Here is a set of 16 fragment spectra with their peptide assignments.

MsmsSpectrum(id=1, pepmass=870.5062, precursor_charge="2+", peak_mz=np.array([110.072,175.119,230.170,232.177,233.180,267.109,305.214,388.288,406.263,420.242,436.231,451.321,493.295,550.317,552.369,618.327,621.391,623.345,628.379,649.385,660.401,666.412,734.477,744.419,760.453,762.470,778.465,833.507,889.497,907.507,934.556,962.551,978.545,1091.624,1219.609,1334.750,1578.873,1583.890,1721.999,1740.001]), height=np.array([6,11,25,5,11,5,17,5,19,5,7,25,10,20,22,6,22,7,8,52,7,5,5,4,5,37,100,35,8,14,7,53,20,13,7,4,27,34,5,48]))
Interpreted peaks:
451.32: y1
552.37: y2
778.47: y4
907.51: y5
978.55: y6
1091.62: y7
1334.75: y10
406.26: b1
493.30: b2
550.32: b3
649.39: b4
762.47: b5
833.51: b6
962.55: b7
760.45: y4-18
889.50: y5-18
621.39: a4
734.48: a5
934.56: a7
1740.00: p
305.21: intact tag
Proposed peptides: {"(+304.21)-TSGVIAEPETK(+304.21)": "99%"}
Chemical formula: C64[13C]14H132N14[15N]4O25

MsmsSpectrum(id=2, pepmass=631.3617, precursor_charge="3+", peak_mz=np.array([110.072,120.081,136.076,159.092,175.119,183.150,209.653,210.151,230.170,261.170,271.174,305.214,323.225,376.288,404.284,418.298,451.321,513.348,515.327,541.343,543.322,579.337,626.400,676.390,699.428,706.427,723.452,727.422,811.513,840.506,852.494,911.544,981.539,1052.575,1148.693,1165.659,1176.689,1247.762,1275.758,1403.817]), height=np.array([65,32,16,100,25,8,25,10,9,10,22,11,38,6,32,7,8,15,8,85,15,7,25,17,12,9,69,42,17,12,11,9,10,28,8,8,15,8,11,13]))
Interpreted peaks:
175.12: y1
626.40: y6
723.45: y7
852.49: y8
981.54: y9
1052.58: y10
1165.66: y11
404.28: b1
541.34: b2
271.17: b2^2+
727.42: b3
840.51: b4
911.54: b5
706.43: y7-17
376.29: a1
513.35: a2
699.43: a3
110.07: imm(H)
159.09: imm(W)
305.21: intact tag
Proposed peptides: {"(+304.21)-VHWIAEEPPAALVR": "99%"}
Chemical formula: C82[13C]7H139N21[15N]2O22

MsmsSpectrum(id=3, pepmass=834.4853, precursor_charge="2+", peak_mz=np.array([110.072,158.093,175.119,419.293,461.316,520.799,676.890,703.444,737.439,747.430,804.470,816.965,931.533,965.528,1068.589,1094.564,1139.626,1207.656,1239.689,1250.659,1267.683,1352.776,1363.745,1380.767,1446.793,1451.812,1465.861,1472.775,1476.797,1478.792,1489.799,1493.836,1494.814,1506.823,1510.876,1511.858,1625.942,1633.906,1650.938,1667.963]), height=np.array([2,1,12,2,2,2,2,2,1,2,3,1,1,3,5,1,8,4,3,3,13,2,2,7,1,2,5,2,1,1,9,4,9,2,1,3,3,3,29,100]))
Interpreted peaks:
175.12: y1
737.44: y6
965.53: y8
1094.56: y9
1207.66: y10
461.32: b1
703.44: b3
931.53: b5
1068.59: b6
1139.63: b7
1267.68: b8
1380.77: b9
747.43: b10^2+
158.09: y1-17
1250.66: b8-17
1363.75: b9-17
1239.69: a8
1352.78: a9
1667.96: p
110.07: imm(H)
Proposed peptides: {"(+304.21)-RLENNHAQLLR": "99%"}
Chemical formula: C65[13C]7H123N23[15N]2O20

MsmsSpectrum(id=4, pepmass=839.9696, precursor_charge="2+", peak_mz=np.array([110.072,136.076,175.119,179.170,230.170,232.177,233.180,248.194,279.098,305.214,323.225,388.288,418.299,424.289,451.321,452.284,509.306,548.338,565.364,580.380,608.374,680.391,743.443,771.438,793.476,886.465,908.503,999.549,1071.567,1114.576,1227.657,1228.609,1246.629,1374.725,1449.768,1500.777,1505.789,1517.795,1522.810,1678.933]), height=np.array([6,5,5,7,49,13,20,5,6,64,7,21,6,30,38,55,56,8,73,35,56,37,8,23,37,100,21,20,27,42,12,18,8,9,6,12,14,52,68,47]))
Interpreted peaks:
451.32: y1
565.36: y2
680.39: y3
793.48: y4
908.50: y5
1071.57: y6
1227.66: y8
452.28: b1
509.31: b2
608.37: b3
771.44: b4
886.47: b5
999.55: b6
1114.58: b7
1228.61: b8
548.34: y2-17
424.29: a1
580.38: a3
743.44: a4
1678.93: p
279.10: YD internal
136.08: imm(Y)
305.21: intact tag
Proposed peptides: {"(+304.21)-FGVYDIDNK(+304.21)": "99%"}
Chemical formula: C65[13C]14H121N13[15N]4O22

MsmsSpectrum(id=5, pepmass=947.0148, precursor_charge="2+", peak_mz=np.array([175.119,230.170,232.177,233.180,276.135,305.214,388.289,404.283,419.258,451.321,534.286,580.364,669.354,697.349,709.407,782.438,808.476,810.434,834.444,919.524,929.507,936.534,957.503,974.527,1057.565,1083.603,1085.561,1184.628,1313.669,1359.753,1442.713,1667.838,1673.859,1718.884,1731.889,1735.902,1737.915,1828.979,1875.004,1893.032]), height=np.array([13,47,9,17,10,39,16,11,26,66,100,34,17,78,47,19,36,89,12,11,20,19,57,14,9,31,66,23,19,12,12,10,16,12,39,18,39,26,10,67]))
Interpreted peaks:
451.32: y1
580.36: y2
709.41: y3
808.48: y4
936.53: y5
1083.60: y6
1359.75: y8
419.26: b1
534.29: b2
697.35: b3
810.43: b4
957.50: b5
1085.56: b6
1184.63: b7
1313.67: b8
1442.71: b9
669.35: a3
782.44: a4
929.51: a5
1057.57: a6
1893.03: p
276.14: FQ internal
305.21: intact tag
Proposed peptides: {"(+304.21)-NDYLFQVEEK(+304.21)": "99%"}
Chemical formula: C74[13C]14H135N15[15N]4O26

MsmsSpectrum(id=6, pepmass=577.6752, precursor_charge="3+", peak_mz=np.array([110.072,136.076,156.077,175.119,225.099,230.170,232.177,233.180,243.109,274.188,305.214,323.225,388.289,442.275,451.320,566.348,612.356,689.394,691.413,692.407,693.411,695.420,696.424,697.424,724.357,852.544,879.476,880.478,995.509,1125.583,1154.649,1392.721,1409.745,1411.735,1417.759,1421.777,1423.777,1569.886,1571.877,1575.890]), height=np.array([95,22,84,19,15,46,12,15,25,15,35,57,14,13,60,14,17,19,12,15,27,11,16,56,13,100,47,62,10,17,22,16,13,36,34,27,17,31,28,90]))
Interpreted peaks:
451.32: y1
566.35: y2
879.48: y5
852.54: b2
305.21: intact tag
Proposed peptides: {"(+304.21)-K(+304.21)DPSEDK(+304.21)": "90%"}
Chemical formula: C57[13C]21H130N12[15N]6O24

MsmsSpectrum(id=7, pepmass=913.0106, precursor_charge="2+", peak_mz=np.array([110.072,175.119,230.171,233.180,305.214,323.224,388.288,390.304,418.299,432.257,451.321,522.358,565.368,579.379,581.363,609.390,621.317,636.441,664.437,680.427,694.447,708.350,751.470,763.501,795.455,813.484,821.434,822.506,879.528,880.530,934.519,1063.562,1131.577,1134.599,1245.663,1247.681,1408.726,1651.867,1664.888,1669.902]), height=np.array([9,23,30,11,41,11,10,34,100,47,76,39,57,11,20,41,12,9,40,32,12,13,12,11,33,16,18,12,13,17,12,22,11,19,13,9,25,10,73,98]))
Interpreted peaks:
175.12: y1
432.26: y4
1131.58: y10
418.30: b1
581.36: b2
694.45: b3
822.51: b4
390.30: a1
305.21: intact tag
Proposed peptides: {"(+304.21)-LYLQQTLNDTVGR": "99%"}
Chemical formula: C74[13C]7H134N20[15N]2O25

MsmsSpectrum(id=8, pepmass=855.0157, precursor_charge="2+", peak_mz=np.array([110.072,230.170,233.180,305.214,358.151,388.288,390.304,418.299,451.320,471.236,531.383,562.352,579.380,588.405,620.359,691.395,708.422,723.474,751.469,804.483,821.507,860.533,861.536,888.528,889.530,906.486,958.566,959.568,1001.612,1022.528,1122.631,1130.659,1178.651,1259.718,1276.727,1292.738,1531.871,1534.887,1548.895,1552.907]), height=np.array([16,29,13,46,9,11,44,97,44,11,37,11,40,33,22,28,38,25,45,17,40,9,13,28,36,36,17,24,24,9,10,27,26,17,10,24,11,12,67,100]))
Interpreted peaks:
451.32: y1
579.38: y2
708.42: y3
821.51: y4
958.57: y5
1178.65: y7
418.30: b1
531.38: b2
588.41: b3
751.47: b4
888.53: b5
1001.61: b6
1130.66: b7
562.35: y2-17
691.40: y3-17
804.48: y4-17
390.30: a1
723.47: a4
860.53: a5
358.15: GYH internal
471.24: IGYH internal
110.07: imm(H)
305.21: intact tag
Proposed peptides: {"(+304.21)-IIGYHLEQK(+304.21)": "99%"}
Chemical formula: C67[13C]14H131N15[15N]4O20

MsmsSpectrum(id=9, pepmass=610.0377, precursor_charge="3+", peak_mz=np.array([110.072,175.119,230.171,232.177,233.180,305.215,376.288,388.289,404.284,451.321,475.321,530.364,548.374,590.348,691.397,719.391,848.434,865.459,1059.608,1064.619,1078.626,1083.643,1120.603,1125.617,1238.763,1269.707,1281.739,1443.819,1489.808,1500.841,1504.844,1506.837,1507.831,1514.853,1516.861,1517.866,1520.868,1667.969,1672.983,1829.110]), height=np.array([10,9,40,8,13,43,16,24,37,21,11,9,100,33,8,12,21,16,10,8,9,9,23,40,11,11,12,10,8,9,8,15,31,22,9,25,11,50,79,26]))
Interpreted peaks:
451.32: y1
548.37: y2
1238.76: y5
404.28: b1
475.32: b2
590.35: b3
719.39: b4
848.43: b5
530.36: y2-18
376.29: a1
691.40: a4
305.22: intact tag
Proposed peptides: {"(+304.21)-VADEEK(+304.21)PK(+304.21)": "99%"}
Chemical formula: C63[13C]21H141N13[15N]6O24

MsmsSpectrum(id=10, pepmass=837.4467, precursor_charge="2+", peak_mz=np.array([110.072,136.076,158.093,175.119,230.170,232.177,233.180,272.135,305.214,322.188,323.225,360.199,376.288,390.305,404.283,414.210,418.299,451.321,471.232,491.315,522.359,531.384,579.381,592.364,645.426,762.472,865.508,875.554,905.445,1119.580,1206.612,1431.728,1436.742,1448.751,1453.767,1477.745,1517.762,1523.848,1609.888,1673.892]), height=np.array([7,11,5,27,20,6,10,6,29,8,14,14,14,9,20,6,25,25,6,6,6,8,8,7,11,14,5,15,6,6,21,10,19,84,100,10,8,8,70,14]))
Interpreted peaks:
175.12: y1
360.20: y3
404.28: b1
491.32: b2
592.36: b3
762.47: b5
875.55: b6
158.09: y1-17
272.14: y2-17
471.23: y4-18
905.45: y8-64
1119.58: y10-64
1206.61: y11-64
376.29: a1
1673.89: p
136.08: imm(Y)
305.21: intact tag
Proposed peptides: {"(+304.21)-VSTLGLYM(+15.99)EANR": "99%"}
Chemical formula: C66[13C]7H121N17[15N]2O23S

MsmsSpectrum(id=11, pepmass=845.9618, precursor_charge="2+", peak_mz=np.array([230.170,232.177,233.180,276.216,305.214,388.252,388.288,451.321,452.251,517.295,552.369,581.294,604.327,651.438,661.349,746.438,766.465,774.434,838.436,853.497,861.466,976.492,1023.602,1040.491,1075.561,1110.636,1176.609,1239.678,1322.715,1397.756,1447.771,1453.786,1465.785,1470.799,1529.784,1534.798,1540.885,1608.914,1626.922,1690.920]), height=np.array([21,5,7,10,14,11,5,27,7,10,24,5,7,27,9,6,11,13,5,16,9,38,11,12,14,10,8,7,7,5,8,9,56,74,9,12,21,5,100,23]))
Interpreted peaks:
451.32: y1
552.37: y2
651.44: y3
766.47: y4
853.50: y5
1023.60: y7
1110.64: y8
1239.68: y9
452.25: b1
581.29: b2
838.44: b5
1040.49: b7
517.30: b2-64
604.33: b3-64
661.35: b4-64
774.43: b5-64
861.47: b6-64
976.49: b7-64
1075.56: b8-64
1176.61: b9-64
1690.92: p
305.21: intact tag
Proposed peptides: {"(+304.21)-M(+15.99)ESGLSDVTK(+304.21)": "99%"}
Chemical formula: C59[13C]14H125N13[15N]4O25S

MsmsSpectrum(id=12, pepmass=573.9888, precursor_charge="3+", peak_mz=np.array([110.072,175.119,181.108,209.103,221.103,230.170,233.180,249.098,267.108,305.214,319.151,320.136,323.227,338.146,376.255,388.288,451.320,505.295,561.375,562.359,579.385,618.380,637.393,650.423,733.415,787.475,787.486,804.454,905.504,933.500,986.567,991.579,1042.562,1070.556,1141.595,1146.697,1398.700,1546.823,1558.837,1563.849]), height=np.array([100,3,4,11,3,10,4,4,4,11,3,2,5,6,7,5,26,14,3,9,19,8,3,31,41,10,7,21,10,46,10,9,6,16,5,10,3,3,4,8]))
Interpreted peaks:
451.32: y1
579.39: y2
650.42: y3
787.48: y4
376.26: b1
505.30: b2
618.38: b3
733.42: b4
804.45: b5
933.50: b6
1070.56: b7
1141.60: b8
561.38: y2-18
562.36: y2-17
905.50: a6
1042.56: a7
110.07: imm(H)
Proposed peptides: {"(+304.21)-AELDAEHAQK(+304.21)": "99%"}
Chemical formula: C62[13C]14H124N16[15N]4O24

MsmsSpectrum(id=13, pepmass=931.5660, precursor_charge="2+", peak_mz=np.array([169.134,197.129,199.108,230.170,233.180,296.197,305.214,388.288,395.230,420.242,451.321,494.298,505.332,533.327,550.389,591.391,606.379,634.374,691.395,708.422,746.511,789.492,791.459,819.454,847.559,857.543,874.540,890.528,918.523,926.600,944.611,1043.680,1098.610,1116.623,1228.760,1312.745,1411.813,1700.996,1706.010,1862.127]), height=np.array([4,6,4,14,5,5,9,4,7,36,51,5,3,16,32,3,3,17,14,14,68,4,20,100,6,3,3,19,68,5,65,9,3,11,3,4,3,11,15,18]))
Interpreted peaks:
451.32: y1
550.39: y2
746.51: y4
847.56: y5
944.61: y6
1043.68: y7
1228.76: y9
420.24: b1
533.33: b2
634.37: b3
691.40: b4
819.45: b5
918.52: b6
1116.62: b8
1312.75: b10
1411.81: b11
926.60: y6-18
1098.61: b8-18
505.33: a2
606.38: a3
791.46: a5
890.53: a6
1862.13: p
169.13: VP-28 internal
197.13: VP internal
199.11: PT internal
296.20: PVV internal
395.23: VPTP internal
494.30: PTPVV internal
305.21: intact tag
Proposed peptides: {"(+304.21)-DLTGQVPTPVVK(+304.21)": "99%"}
Chemical formula: C72[13C]14H146N16[15N]4O24

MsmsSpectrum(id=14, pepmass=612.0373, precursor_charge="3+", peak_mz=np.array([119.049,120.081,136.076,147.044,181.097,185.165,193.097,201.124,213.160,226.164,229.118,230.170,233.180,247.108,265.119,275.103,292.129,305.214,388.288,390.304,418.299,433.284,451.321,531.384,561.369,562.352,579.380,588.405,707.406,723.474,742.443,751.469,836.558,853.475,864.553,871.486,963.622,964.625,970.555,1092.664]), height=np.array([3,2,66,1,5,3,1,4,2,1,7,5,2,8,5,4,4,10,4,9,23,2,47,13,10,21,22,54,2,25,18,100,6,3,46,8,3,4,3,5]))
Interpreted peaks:
451.32: y1
226.16: y1^2+
579.38: y2
742.44: y3
871.49: y4
970.56: y5
418.30: b1
531.38: b2
588.41: b3
751.47: b4
864.55: b5
963.62: b6
1092.66: b7
561.37: y2-18
562.35: y2-17
853.48: y4-18
390.30: a1
723.47: a4
836.56: a5
185.17: IV-28 internal
201.12: VE-28 internal
213.16: IV internal
229.12: VE internal
292.13: YQ internal
136.08: imm(Y)
305.21: intact tag
Proposed peptides: {"(+304.21)-ILGYIVEYQK(+304.21)": "99%"}
Chemical formula: C75[13C]14H142N14[15N]4O22

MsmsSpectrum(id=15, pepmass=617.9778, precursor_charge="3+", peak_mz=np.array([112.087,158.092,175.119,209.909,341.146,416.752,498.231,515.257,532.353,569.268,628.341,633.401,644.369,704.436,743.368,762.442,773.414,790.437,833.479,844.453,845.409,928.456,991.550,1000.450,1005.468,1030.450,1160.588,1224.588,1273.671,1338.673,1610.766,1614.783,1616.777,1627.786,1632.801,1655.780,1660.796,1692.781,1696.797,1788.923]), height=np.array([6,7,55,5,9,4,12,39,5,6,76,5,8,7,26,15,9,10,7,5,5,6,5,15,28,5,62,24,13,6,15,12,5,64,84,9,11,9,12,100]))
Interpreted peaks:
175.12: y1
515.26: y5
628.34: y6
743.37: y7
532.35: b2
790.44: b4
1224.59: b8
158.09: y1-17
498.23: y5-17
644.37: b3-17
773.41: b4-17
844.45: b5-17
1160.59: b8-64
1273.67: b9-64
1660.80: b13-17
633.40: a3
762.44: a4
341.15: PAGD internal
112.09: imm(R-17)
Proposed peptides: {"(+304.21)-AREEAM(+15.99)TDLPAGDR": "90%"}
Chemical formula: C69[13C]7H127N21[15N]2O28S

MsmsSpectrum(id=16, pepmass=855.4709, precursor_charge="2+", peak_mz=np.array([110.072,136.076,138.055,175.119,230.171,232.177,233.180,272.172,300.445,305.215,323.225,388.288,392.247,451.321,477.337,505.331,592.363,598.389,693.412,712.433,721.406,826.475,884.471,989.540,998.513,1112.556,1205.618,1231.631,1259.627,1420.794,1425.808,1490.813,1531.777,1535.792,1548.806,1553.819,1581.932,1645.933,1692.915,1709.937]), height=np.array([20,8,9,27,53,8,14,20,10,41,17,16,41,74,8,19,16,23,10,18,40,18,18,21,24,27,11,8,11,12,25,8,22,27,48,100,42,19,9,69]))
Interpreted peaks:
451.32: y1
598.39: y2
712.43: y3
826.48: y4
989.54: y5
1205.62: y7
392.25: b1
505.33: b2
592.36: b3
721.41: b4
884.47: b5
998.51: b6
1112.56: b7
1259.63: b8
477.34: a2
693.41: a4
1231.63: a8
1709.94: p
136.08: imm(Y)
305.22: intact tag
Proposed peptides: {"(+304.21)-SLSEYNNFK(+304.21)": "99%"}
Chemical formula: C65[13C]14H122N14[15N]4O23

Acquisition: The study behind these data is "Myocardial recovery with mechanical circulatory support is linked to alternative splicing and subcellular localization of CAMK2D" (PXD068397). Sample species: Homo sapiens. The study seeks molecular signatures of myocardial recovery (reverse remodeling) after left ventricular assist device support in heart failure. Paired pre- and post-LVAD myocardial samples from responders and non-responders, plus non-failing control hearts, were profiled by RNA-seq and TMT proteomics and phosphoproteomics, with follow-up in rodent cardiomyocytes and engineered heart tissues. Digestion protease: trypsin. Spectra from Q Exactive HF-X. Fragment m/z values are singly charged equivalents where a charge could be assigned, and as recorded otherwise.